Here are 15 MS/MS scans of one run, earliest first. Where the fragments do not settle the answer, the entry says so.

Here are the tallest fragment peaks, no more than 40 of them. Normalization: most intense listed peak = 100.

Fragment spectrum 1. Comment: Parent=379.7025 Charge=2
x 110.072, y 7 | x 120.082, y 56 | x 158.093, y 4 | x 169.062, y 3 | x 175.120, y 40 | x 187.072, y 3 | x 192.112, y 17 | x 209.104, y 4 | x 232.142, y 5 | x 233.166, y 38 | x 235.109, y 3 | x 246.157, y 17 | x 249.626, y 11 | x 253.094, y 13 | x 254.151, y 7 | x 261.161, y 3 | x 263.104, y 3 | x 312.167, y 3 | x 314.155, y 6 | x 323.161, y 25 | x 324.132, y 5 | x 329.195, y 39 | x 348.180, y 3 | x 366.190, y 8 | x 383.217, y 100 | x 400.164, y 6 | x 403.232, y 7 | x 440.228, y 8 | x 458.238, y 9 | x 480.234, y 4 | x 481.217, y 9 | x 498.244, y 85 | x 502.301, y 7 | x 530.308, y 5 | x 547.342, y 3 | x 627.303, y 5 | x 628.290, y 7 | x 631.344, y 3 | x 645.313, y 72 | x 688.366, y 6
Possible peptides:
1. EGIEPGR at M+1: 0.90
Annotation: 158.093 = y1-17; 169.062 = b2-18; 175.120 = y1; 187.072 = b2; 232.142 = y2; 312.167 = y3-17; 329.195 = y3; 440.228 = y4-18; 458.238 = y4

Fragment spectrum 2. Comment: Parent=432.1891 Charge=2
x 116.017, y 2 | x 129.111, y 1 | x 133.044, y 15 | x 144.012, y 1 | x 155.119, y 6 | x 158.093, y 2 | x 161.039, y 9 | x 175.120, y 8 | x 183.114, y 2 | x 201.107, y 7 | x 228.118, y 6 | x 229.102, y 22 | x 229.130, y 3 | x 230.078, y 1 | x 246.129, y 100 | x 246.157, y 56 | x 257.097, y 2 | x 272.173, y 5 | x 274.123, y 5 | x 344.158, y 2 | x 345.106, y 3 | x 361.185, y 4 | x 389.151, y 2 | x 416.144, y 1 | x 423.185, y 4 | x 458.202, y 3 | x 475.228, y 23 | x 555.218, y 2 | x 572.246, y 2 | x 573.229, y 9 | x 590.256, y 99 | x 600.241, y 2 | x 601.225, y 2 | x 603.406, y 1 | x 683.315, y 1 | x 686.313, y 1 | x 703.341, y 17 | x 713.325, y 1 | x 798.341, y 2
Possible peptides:
1. C(cam)IDNDAR: 0.99
Annotation: 133.044 = a1; 158.093 = y1-17; 175.120 = y1; 229.130 = y2-17; 230.078 = internal-DN; 246.129 = a2; 246.157 = y2; 274.123 = b2; 344.158 = y3-17; 345.106 = internal-DND; 361.185 = y3; 389.151 = b3; 416.144 = internal-DNDA; 423.185 = p-18^2; 458.202 = y4-17; 475.228 = y4; 572.246 = y5-18; 573.229 = y5-17; 590.256 = y5; 686.313 = y6-17; 703.341 = y6

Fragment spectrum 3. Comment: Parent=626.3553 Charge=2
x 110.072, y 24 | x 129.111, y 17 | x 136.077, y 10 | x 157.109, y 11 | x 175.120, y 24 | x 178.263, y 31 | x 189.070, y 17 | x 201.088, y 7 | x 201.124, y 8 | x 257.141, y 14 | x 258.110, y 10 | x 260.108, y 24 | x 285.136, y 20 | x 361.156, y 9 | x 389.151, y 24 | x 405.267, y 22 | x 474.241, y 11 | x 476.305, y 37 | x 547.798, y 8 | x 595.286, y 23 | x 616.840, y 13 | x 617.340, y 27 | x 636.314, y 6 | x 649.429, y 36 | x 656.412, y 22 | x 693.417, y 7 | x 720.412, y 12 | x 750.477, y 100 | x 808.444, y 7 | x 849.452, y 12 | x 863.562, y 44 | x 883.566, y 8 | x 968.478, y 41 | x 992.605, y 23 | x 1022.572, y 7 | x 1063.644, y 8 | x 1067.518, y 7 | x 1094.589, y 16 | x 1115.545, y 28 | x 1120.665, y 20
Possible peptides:
1. RPPEDIPTIGR at M+1: 0.40
Annotation: 157.109 = y1-18; 175.120 = y1; 547.798 = y10^2; 595.286 = b5; 616.840 = p-18^2; 617.340 = p-17^2; 656.412 = y6; 1094.589 = y10

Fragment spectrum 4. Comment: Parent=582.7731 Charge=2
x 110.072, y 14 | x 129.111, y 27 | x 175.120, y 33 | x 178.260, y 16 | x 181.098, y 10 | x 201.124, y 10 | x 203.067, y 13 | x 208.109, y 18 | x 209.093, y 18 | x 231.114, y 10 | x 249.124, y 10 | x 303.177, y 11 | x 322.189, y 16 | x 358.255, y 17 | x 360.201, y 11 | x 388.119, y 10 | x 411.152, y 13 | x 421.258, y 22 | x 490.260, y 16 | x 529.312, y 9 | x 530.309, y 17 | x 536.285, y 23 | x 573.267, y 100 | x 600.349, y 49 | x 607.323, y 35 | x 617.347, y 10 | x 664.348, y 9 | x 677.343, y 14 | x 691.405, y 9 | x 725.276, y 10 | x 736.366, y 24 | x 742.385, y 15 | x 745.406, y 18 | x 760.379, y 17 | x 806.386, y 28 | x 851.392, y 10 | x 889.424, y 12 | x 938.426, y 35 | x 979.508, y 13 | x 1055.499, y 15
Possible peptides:
1. QPSDEADVFR at M+1: 0.99
Annotation: 175.120 = y1; 203.067 = internal-SD; 208.109 = b2-18; 209.093 = b2-17; 322.189 = y2; 411.152 = b4-17; 421.258 = y3; 536.285 = y4; 573.267 = p-18^2; 607.323 = y5; 725.276 = b7-18; 736.366 = y6; 851.392 = y7; 938.426 = y8

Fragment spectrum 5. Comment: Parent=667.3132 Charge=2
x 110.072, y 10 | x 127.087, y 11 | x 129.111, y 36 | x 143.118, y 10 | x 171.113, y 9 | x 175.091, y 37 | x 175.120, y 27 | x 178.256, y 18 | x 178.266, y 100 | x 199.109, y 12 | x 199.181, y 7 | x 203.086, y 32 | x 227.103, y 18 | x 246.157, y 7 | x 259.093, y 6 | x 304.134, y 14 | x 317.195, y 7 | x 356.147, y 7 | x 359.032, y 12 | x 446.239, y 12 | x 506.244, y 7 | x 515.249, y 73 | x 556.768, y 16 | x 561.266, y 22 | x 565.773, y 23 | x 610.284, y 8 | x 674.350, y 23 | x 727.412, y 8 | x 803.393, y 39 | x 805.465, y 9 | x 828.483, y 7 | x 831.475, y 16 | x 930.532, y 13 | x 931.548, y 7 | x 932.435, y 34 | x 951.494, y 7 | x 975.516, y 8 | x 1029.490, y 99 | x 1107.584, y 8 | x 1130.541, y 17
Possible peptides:
1. AMTPEEIDEAAR at M+1: 0.99
Annotation: 171.113 = internal-TP-28; 175.091 = a2; 175.120 = y1; 199.109 = internal-TP; 203.086 = b2; 227.103 = internal-PE; 246.157 = y2; 259.093 = internal-EE; 304.134 = b3; 317.195 = y3; 356.147 = internal-PEE; 446.239 = y4; 506.244 = y9-18^2; 515.249 = y9^2; 556.768 = y10-18^2; 561.266 = y5; 565.773 = y10^2; 674.350 = y6; 803.393 = y7; 932.435 = y8; 1029.490 = y9; 1130.541 = y10

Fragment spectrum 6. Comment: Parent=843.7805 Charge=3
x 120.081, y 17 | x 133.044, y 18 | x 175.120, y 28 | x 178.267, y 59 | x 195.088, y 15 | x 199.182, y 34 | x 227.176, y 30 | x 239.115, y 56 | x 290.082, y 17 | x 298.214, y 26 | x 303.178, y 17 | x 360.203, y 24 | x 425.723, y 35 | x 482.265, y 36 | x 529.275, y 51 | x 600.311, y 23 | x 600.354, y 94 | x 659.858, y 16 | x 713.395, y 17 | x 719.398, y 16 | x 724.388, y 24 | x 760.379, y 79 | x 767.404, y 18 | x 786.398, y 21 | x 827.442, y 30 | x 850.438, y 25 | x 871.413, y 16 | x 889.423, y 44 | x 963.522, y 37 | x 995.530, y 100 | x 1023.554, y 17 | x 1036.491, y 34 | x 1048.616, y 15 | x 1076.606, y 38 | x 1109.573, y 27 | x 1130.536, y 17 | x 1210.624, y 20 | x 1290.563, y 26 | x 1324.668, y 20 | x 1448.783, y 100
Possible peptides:
1. HRGPVTAMLIQNTNPANIAPEQR at M+1: 0.99
Annotation: 175.120 = y1; 199.182 = internal-LI-28; 227.176 = internal-LI; 303.178 = y2; 360.203 = b7^2; 425.723 = b8^2; 482.265 = b9^2; 529.275 = y4; 600.311 = y5; 659.858 = b12^2; 713.395 = y6; 719.398 = b7; 767.404 = b14^2; 827.442 = y7; 850.438 = b8; 963.522 = b9; 995.530 = y9; 1048.616 = a10; 1076.606 = b10; 1109.573 = y10; 1210.624 = y11; 1324.668 = y12

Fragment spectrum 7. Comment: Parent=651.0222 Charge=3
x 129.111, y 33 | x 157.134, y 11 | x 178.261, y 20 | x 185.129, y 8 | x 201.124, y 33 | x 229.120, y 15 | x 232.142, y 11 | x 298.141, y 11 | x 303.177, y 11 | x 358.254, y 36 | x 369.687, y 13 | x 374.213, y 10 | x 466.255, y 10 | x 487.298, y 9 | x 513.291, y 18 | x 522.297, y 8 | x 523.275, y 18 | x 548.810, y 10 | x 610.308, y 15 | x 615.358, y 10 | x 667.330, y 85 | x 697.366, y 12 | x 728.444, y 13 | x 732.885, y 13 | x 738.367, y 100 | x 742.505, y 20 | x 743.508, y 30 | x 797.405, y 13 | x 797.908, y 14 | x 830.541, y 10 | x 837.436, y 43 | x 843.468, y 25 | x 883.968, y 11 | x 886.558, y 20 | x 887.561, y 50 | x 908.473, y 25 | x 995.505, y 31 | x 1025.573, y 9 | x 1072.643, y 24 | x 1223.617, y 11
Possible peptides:
1. ALSGGIGVWLAADKYGGSAR at M+2: 0.50
Annotation: 157.134 = a2; 185.129 = b2; 697.366 = y13^2; 995.505 = y10; 1025.573 = b11

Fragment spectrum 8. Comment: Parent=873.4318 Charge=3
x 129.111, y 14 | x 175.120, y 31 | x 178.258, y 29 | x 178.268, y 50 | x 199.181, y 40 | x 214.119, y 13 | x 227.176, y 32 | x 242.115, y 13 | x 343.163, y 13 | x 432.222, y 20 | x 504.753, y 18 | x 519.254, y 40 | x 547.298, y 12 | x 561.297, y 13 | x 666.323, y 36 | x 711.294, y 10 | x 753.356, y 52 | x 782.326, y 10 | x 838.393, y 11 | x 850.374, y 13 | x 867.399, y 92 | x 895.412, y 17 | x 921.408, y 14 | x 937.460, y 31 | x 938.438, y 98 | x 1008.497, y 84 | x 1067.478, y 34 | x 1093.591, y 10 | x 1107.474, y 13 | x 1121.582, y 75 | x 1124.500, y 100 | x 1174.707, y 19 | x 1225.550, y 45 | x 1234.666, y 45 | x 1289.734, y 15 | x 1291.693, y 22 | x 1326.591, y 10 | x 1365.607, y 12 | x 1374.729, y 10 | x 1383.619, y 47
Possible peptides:
1. LLAEGC(cam)HGVALLGTTGEANSFSGAER at M+1: 0.99
Annotation: 175.120 = y1; 199.181 = a2; 227.176 = b2; 432.222 = y4; 504.753 = b10^2; 519.254 = y5; 561.297 = b11^2; 666.323 = y6; 753.356 = y7; 838.393 = b8; 850.374 = y8-17; 867.399 = y8; 921.408 = y9-17; 937.460 = b9; 938.438 = y9; 1008.497 = b10; 1067.478 = y10; 1093.591 = a11; 1107.474 = y11-17; 1121.582 = b11; 1124.500 = y11; 1225.550 = y12; 1234.666 = b12; 1291.693 = b13; 1326.591 = y13; 1365.607 = y14-18; 1374.729 = b14-18; 1383.619 = y14

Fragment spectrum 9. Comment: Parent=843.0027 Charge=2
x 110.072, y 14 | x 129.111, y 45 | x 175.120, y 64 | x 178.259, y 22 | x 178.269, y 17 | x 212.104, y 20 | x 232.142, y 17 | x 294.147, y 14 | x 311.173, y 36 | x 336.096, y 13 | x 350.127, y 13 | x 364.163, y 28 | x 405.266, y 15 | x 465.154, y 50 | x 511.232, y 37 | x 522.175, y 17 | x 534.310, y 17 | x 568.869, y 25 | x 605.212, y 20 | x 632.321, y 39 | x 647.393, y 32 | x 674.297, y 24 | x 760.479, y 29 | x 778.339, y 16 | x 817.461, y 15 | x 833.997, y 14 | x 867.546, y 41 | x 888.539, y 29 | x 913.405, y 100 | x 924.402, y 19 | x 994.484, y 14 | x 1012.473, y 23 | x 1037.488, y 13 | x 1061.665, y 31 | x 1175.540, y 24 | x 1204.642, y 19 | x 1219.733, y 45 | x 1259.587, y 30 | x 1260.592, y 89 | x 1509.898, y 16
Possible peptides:
1. FGLTELRPGQVVLVR at M+1: 0.60
Annotation: 175.120 = y1; 568.869 = y10^2; 817.461 = b7; 833.997 = p-17^2; 867.546 = y8; 1509.898 = b14

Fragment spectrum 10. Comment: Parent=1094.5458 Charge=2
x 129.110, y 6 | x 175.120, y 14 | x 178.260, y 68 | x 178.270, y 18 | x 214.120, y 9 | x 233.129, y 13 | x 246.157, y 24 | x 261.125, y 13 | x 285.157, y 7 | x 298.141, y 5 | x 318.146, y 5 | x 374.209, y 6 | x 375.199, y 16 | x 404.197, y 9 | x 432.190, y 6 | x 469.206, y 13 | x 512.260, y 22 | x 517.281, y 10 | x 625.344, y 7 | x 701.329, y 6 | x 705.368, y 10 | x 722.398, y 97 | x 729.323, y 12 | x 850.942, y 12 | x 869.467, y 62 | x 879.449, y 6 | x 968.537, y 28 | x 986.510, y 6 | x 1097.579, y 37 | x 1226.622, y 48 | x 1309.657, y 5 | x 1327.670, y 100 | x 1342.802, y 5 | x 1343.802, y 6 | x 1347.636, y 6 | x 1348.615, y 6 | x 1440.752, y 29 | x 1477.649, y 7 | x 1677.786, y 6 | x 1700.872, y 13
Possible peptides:
1. ESVGGGPYLTEEVFPLHEAR at M+1: 0.99
Annotation: 175.120 = y1; 214.120 = internal-VGG; 233.129 = internal-PY-28; 246.157 = y2; 261.125 = internal-PY; 298.141 = b3-18; 318.146 = internal-GPY; 374.209 = internal-PYL; 375.199 = y3; 469.206 = b6-18; 512.260 = y4; 625.344 = y5; 705.368 = y6-17; 722.398 = y6; 729.323 = b8-18; 850.942 = y14^2; 869.467 = y7; 879.449 = y15^2; 968.537 = y8; 1097.579 = y9; 1226.622 = y10; 1309.657 = y11-18; 1327.670 = y11; 1440.752 = y12; 1700.872 = y14

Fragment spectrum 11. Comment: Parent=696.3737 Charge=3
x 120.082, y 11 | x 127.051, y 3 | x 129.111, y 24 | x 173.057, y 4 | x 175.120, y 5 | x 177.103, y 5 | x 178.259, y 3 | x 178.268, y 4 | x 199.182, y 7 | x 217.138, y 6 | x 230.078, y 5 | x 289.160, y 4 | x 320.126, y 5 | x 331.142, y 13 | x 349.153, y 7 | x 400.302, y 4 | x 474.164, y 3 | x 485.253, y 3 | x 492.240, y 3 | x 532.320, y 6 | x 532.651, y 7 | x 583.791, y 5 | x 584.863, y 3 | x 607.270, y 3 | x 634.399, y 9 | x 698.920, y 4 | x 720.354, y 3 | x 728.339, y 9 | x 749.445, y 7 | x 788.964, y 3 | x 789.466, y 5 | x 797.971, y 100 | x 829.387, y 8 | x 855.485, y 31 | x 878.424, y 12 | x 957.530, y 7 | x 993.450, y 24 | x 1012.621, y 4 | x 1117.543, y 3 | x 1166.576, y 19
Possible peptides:
1. GDGFDPTEVRPTSLGLVGLR at M+1: 0.99
Annotation: 120.082 = imm(F); 173.057 = b2; 175.120 = y1; 230.078 = b3; 320.126 = internal-DGF; 474.164 = b5-18; 584.863 = y11^2; 634.399 = y12^2; 698.920 = y13^2; 728.339 = b14-17^2; 749.445 = y14^2; 788.964 = y15-18^2; 789.466 = y15-18^2 isotope; 797.971 = y15^2; 855.485 = y16^2; 957.530 = y18^2; 1012.621 = y10

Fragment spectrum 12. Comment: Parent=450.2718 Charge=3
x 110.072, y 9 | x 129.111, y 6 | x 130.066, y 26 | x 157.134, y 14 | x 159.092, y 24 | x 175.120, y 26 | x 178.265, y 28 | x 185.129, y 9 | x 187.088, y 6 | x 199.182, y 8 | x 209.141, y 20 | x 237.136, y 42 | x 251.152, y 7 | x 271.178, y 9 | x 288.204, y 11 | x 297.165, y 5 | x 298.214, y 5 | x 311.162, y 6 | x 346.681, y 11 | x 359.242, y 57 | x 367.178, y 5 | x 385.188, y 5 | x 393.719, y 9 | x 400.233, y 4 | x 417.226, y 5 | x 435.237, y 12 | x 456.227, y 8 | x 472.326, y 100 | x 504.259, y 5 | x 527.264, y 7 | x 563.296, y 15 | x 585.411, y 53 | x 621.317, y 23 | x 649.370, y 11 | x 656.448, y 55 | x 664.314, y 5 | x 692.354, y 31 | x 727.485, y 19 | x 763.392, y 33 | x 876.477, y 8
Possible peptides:
1. HVPTWAALLALR at M+1: 0.99
Annotation: 110.072 = imm(H); 157.134 = internal-AL-28; 159.092 = imm(W); 175.120 = y1; 185.129 = internal-AL; 209.141 = a2; 237.136 = b2; 271.178 = y2-17; 288.204 = y2; 298.214 = internal-ALL; 311.162 = b5^2; 346.681 = b6^2; 359.242 = y3; 367.178 = internal-PTW-18; 385.188 = internal-PTW; 417.226 = b4-18; 435.237 = b4; 456.227 = internal-PTWA; 472.326 = y4; 527.264 = internal-PTWAA; 585.411 = y5; 621.317 = b5; 656.448 = y6; 692.354 = b6; 727.485 = y7; 763.392 = b7; 876.477 = b8

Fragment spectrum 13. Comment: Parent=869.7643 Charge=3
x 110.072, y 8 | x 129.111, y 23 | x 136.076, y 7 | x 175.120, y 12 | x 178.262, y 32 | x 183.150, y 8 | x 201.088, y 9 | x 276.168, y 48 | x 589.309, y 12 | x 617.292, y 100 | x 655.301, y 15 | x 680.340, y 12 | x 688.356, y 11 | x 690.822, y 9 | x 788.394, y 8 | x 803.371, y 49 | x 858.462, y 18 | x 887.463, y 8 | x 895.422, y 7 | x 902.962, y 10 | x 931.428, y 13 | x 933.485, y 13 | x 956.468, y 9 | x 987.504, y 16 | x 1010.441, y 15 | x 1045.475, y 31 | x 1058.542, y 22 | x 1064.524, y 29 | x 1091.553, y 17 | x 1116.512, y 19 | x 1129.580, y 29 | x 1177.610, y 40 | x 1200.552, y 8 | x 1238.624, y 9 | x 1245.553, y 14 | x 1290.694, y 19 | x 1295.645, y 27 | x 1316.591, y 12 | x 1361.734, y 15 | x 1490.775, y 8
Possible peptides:
1. AALDATHPGVMLLAEANQWPEDTR at M+1: 0.99
Annotation: 110.072 = imm(H); 175.120 = y1; 201.088 = internal-AE; 276.168 = y2; 589.309 = b12^2; 617.292 = y5; 680.340 = b7; 803.371 = y6; 931.428 = y7; 933.485 = b10; 1045.475 = y8; 1064.524 = b11; 1116.512 = y9; 1177.610 = b12; 1245.553 = y10; 1290.694 = b13; 1316.591 = y11; 1361.734 = b14; 1490.775 = b15

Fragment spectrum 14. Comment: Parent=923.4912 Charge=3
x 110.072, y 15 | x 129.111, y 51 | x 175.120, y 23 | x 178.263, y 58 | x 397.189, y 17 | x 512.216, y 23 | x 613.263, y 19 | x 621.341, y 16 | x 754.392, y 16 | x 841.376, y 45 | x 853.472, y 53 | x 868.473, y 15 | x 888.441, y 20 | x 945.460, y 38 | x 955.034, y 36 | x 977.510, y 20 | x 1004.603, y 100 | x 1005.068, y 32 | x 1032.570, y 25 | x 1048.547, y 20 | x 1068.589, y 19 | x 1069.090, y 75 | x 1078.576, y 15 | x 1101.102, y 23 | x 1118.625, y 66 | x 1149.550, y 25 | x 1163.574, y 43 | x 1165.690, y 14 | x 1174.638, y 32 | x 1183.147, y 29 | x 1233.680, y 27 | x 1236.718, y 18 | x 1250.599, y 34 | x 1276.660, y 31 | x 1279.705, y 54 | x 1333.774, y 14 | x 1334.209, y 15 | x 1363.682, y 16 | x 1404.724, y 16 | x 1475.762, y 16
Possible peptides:
1. LVHEAGFPAGVVNIITGFGPSC(cam)GAALGR at M+1: 0.90
Annotation: 110.072 = imm(H); 175.120 = y1; 754.392 = b7; 888.441 = y9; 945.460 = y10; 1078.576 = b11; 1149.550 = y12; 1250.599 = y13; 1363.682 = y14

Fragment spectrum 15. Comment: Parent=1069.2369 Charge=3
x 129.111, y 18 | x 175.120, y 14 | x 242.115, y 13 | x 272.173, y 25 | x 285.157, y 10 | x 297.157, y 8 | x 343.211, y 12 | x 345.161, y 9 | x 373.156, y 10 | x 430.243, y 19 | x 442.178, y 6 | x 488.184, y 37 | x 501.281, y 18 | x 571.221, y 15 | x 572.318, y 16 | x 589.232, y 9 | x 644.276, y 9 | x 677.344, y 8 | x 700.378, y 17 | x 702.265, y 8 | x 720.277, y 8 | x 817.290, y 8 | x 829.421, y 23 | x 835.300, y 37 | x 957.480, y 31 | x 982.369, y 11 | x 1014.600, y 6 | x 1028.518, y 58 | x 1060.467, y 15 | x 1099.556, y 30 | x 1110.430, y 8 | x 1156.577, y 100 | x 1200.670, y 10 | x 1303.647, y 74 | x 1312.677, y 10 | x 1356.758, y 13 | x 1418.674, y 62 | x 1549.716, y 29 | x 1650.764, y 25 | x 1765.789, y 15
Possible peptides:
1. NAVILAHNYQTPEIFHGVADIVGDSLALAR at M+1: 0.55
Annotation: 175.120 = y1; 285.157 = b3; 1014.600 = y10; 1200.670 = y12; 1356.758 = y14

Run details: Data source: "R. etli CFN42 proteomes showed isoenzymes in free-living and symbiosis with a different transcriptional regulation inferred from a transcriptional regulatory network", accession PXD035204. Origin (species): Rhizobium etli CFN 42. Cells lysed in urea/CHAPS, reduced, alkylated with IAA, ethanol-precipitated, lysines chemically acetylated, trypsin-digested, SDC removed; nano-LC-MS/MS on Orbitrap, MaxQuant label-free identification. Sample conditions: strain: CFN42; material: bacteroids from root nodules; setting: symbiosis with Phaseolus vulgaris; time: 18 days post-inoculation. Enzymatic digestion was performed using trypsin. Spectra from LTQ, fragmentation method HCD.